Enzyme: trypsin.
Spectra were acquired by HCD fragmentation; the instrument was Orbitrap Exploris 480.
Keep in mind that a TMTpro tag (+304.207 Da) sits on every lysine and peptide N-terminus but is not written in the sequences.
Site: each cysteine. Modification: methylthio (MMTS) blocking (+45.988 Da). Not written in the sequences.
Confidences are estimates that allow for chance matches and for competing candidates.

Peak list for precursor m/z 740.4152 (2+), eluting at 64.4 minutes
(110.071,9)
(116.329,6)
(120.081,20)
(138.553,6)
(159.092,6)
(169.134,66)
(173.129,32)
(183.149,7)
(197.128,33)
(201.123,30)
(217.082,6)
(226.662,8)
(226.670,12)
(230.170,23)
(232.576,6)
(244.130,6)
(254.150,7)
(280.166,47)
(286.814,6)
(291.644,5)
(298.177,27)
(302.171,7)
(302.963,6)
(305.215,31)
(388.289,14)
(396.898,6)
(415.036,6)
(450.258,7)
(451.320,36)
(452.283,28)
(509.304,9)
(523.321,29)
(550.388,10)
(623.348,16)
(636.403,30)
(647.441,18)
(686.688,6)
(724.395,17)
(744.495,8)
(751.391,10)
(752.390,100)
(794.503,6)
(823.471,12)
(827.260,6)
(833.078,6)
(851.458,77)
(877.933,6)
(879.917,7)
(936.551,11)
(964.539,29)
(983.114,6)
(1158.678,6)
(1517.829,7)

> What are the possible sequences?
  FGNEVIPVTVT (0.99)

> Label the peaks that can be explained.
Imm-F 120.081, y2-H2O 201.123, int. PVT-H2O 280.166, int. PVT 298.177, y3-H2O 302.171, intact tag 305.215, b1 452.283, b2 509.304, b3 623.348, a4 724.395, b4 752.390, b5 851.458, a6 936.551, b6 964.539

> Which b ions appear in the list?
b1, b2, b3, b4, b5 and b6.